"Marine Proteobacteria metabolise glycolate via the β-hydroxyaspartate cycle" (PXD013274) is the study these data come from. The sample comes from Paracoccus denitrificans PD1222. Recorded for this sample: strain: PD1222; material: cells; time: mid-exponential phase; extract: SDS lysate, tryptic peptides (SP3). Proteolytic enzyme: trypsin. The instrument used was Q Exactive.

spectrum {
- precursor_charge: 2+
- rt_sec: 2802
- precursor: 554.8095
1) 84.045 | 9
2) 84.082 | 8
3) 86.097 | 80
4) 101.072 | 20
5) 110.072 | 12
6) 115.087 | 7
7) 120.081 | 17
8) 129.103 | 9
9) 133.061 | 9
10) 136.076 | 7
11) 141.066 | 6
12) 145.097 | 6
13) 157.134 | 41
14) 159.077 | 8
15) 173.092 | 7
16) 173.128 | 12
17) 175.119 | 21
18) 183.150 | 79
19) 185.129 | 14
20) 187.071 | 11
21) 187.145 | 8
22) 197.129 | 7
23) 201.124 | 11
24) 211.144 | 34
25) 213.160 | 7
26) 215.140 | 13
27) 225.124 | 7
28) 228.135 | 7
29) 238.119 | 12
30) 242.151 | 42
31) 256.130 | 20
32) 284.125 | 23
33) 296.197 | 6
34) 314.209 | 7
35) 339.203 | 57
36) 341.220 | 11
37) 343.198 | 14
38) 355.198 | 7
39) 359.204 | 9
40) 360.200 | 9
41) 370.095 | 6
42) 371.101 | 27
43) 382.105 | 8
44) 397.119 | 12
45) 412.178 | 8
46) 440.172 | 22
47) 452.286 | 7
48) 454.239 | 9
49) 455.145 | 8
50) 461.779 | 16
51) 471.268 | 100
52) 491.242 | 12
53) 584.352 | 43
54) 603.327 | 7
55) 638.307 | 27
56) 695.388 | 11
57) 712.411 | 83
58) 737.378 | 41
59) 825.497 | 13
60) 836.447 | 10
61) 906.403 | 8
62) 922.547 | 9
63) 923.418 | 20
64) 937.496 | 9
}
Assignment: ADPIQIPAGAR, confident
Theoretical neutral mass: 1107.6037 Da; Error: +0.7 ppm; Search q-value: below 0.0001; Protein's organism: Paracoccus denitrificans; Order taken from the database: A1-D2, P7-A10
Fragment assignments:
y1	175.119
y5	471.268
y6	584.352
y7	712.411
y8	825.497
y9	922.547
y9++	461.779
b2	187.071
b3	284.125
y5-NH3	454.239
y7-NH3	695.388
a2	159.077
a3	256.130
int. PIQ	339.203
int. PIQI	452.286
Imm-Q-NH3	84.045
Imm-L/I	86.097
Imm-Q	101.072